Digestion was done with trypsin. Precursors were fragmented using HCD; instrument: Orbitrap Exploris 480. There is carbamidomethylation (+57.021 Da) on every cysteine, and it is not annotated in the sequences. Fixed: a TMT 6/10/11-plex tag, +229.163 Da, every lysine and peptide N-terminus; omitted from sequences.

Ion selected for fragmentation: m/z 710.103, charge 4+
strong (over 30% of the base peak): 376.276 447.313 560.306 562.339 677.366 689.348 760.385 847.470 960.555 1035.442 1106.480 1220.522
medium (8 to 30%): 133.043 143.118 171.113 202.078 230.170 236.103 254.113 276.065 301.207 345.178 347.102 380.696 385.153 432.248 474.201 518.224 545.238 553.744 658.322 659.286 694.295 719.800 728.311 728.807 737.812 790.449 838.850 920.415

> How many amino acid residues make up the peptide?
The peptide is 23 residues long.

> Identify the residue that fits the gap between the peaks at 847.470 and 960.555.
Delta = 113.085; match: leucine or isoleucine (L/I) (residue mass 113.084).

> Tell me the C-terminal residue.
Lysine, symbol K.

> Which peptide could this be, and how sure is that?
AMQEACDANPSSMAAILGLDDAK (high, 99%)

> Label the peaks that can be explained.
133.043 [imm. C(cam)]; 143.118 [int LG-CO]; 171.113 [int LG]; 230.170 [cleaved tag]; 276.065 [int CD]; 301.207 [b1]; 347.102 [int ACD]; 376.276 [y1]; 432.248 [b2]; 447.313 [y2]; 474.201 [int PSSMA]; 545.238 [int PSSMAA]; 560.306 [b3]; 562.339 [y3]; 677.366 [y4]; 689.348 [b4]; 760.385 [b5]; 790.449 [y5]; 847.470 [y6]; 920.415 [b6]; 960.555 [y7]; 1035.442 [b7]; 1106.480 [b8]; 1220.522 [b9]